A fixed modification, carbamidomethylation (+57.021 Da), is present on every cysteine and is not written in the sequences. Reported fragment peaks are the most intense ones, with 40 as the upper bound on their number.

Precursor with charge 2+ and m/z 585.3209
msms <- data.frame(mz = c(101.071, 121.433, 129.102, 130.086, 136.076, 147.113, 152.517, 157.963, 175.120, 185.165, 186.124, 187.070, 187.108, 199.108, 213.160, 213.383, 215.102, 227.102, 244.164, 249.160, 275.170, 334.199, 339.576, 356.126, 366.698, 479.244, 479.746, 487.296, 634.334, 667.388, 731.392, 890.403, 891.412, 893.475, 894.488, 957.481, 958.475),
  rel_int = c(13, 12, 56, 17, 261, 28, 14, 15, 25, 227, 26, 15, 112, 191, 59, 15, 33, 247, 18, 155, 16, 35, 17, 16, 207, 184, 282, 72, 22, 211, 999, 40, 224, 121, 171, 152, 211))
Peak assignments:
y1 175.120
y4 487.296
y5 634.334
y6 731.392
y8 957.481
y8++ 479.244
b2 213.160
y6-CH4SO 667.388
a2 185.165
Proposed peptide: IVPEPM[Oxidation]VVNR (confidence 99%)
Chemical formula: C51H88N14O15S | Theoretical neutral mass: 1168.6274 Da | Cleavages seen: 5 of 9 | Measured neutral mass: 1168.627 Da

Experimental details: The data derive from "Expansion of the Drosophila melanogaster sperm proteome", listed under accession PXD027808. The sample derives from Drosophila melanogaster. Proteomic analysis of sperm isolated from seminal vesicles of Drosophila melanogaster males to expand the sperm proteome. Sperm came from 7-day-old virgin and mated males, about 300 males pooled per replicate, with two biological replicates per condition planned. Sample conditions: strain: w1118; material: sperm from seminal vesicles; time: 7 days old; medium: cornmeal medium. Enzyme used for proteolysis: trypsin. Data acquired on Q Exactive.